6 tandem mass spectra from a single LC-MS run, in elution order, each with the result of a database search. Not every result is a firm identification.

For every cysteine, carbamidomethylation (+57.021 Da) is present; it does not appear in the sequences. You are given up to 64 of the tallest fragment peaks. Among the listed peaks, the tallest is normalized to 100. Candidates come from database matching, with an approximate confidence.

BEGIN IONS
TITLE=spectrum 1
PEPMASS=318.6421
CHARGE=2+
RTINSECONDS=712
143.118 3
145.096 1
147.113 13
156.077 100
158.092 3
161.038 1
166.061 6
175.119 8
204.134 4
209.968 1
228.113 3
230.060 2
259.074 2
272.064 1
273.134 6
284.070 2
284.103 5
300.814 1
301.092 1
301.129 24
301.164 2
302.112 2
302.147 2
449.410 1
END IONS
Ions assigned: none
Peptide call: no reliable match

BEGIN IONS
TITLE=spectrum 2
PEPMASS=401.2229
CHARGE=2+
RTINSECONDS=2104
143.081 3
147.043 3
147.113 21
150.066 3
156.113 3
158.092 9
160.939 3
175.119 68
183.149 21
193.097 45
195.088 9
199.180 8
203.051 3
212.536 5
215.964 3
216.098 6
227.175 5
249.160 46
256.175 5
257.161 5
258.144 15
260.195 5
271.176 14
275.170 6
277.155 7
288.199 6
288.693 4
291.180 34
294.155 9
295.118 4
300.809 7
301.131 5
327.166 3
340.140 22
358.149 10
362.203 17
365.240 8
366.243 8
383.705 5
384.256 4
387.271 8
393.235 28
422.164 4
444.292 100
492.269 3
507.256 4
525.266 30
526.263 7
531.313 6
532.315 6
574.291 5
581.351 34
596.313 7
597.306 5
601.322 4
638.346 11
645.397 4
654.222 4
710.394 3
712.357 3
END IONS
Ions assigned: none
Peptide call: unidentified

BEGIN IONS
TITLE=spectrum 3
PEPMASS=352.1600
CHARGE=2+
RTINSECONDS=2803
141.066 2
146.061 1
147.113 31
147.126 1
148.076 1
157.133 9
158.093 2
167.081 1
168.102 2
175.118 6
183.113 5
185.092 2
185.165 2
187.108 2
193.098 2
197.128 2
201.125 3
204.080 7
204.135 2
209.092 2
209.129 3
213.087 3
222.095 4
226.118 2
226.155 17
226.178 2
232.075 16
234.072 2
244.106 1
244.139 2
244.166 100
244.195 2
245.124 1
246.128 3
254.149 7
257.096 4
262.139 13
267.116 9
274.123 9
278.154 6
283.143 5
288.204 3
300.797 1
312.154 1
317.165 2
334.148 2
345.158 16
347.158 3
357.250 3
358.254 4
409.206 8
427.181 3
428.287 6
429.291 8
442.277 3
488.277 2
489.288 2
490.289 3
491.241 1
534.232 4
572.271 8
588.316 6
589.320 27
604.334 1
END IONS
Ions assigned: none
Peptide call: unidentified

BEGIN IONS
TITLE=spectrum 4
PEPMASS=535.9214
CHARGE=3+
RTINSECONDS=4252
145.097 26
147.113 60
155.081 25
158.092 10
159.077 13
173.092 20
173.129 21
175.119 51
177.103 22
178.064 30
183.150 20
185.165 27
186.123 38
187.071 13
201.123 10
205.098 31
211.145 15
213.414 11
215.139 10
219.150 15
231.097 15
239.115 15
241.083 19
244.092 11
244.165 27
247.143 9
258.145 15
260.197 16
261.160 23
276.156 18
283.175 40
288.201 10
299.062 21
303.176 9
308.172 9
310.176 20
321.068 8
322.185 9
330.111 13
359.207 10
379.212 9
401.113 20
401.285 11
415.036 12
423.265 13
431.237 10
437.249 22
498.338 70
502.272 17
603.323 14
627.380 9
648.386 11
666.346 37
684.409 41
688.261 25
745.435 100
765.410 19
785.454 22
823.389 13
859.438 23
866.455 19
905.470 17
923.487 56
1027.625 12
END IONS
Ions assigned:
| m/z | ion |
|---|---|
| 175.119 | y1 +R |
| 322.185 | y2 +F |
| 648.386 | y5 +LNV |
| 745.435 | y6 +P |
| 1027.625 | y9 +PGK |
| 158.092 | y1-17 |
| 241.083 | b2-18 |
| 401.113 | b3-18 |
| 231.097 | a2 |
Peptide call: EECCPGKPLNVFR
ID confidence: moderate, 75%

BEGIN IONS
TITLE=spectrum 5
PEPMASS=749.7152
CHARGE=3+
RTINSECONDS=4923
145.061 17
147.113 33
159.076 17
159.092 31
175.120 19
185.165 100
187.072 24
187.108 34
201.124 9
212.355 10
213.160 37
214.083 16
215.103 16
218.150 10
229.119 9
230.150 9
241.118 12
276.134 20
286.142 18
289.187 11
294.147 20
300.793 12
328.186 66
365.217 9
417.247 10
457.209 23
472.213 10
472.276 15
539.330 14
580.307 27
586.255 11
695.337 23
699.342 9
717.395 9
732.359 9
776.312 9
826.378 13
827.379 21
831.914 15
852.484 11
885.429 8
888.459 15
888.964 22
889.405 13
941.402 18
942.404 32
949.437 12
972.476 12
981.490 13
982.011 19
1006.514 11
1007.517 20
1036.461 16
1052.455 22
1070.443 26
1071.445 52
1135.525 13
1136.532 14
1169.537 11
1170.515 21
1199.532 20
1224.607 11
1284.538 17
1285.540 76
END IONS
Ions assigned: none
Peptide call: no confident match

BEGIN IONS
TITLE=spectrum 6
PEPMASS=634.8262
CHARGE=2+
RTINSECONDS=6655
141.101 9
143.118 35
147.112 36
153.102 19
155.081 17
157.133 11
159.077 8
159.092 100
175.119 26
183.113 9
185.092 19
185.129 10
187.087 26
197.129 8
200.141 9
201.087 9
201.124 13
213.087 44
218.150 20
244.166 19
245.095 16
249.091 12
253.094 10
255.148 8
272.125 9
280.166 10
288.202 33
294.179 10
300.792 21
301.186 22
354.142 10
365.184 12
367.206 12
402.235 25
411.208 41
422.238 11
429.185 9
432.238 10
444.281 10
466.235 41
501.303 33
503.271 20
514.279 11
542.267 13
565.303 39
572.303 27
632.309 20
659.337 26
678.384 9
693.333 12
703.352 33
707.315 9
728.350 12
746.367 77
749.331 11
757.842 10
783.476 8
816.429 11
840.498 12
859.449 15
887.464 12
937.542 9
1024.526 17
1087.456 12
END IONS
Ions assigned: none
Peptide call: not identified

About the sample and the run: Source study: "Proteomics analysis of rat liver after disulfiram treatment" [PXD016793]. Sample source (organism): Rattus norvegicus. Recorded for this sample: strain: Sprague-Dawley; material: liver; treatment: disulfiram; dose: 100 mg/kg body weight; medium: standard diet; time: 12 weeks. The digest was prepared with trypsin. The mass spectrometer used was Q Exactive, with HCD as the fragmentation method.